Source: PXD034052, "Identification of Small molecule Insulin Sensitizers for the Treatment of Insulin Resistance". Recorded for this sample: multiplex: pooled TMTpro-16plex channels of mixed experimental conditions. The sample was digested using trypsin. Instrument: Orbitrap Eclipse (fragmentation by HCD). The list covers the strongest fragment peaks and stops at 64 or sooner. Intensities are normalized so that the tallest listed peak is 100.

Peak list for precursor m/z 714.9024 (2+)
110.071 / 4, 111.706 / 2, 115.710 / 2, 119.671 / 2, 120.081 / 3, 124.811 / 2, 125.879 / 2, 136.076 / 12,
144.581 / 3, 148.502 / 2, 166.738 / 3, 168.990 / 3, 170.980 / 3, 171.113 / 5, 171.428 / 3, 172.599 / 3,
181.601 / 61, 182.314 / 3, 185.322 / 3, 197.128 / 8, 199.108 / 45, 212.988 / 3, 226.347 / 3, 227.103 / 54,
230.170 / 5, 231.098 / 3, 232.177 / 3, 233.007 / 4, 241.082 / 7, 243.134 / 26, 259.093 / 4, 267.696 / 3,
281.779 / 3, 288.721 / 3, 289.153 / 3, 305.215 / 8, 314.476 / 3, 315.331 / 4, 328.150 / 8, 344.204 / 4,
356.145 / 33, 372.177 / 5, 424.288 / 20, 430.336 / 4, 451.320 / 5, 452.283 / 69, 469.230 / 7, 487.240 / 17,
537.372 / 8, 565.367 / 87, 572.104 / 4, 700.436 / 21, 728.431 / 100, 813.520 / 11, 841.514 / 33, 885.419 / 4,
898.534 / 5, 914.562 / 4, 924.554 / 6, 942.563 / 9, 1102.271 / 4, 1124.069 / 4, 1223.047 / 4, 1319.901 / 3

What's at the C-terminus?
L/I = leucine or isoleucine.

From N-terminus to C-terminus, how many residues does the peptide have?
A total of 9 residues.

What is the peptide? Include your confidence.
[+304.2071]-FIYITPEEL
ID confidence: high

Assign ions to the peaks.
mz,ion
728.431,b3+
565.367,b2+
452.283,b1+
227.103,int PE
199.108,int TP
841.514,b4+
356.145,int PEE
243.134,y2-H2O+
700.436,a3+
424.288,a1+
487.240,y4+
136.076,imm(Y)
813.520,a4+
942.563,b5+
537.372,a2+
305.215,intact tag
328.150,int TPE
469.230,y4-H2O+
241.082,int EE-H2O
924.554,b5-H2O+
171.113,int TP-CO
372.177,y3-H2O+
914.562,a5+
259.093,int EE
231.098,int EE-CO
120.081,imm(F)

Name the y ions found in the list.
y4.